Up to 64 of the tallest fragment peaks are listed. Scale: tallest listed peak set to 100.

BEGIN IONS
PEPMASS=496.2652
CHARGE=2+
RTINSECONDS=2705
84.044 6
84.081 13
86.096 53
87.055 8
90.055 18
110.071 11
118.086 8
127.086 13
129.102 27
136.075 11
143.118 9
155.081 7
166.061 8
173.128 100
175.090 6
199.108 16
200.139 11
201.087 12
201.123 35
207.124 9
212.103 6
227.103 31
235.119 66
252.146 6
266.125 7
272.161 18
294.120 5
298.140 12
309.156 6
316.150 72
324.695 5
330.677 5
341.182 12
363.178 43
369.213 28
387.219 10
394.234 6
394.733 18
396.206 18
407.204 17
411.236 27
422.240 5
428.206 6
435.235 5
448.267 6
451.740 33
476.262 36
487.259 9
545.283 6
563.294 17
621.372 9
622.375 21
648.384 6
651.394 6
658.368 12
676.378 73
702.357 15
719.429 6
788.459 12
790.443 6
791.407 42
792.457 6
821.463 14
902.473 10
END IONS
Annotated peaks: 90.055 y1+, 316.150 y3+, 791.407 y7+, 396.206 y7++, 201.123 b2+, 435.235 b4+, 563.294 b5+, 676.378 b6+, 387.219 b7++, 902.473 b8+, 451.740 b8++, 201.087 y2-H2O+, 298.140 y3-H2O+, 545.283 b5-H2O+, 658.368 b6-H2O+, 173.128 a2+, 648.384 a6+, 487.259 parent-H2O++, 199.108 internal PE-CO, 207.124 internal PH-CO, 227.103 internal PE, 235.119 internal PH, 266.125 internal HQ, 363.178 internal PHQ, 476.262 internal LPHQ, 702.357 internal PHQLPE, 84.044 immonium E-H2O, 86.096 immonium L/I, 110.071 immonium H
Proposed sequence: SLPHQLPEA
Est. probability: 99%
PTMs: none
Formula: C44H70N12O14
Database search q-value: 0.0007
Protein match: Ubiquitin carboxyl-terminal hydrolase 36 (USP36, Q9P275)
Species: Homo sapiens
Residues the ladder does not order: S1-L2, P3-H4

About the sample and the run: The specimen is from Homo sapiens. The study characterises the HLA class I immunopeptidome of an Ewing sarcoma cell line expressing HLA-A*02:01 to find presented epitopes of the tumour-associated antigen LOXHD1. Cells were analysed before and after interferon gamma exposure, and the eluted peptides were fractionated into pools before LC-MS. Note that the peptides were measured with no protease digestion. These are HCD spectra acquired on Orbitrap Fusion.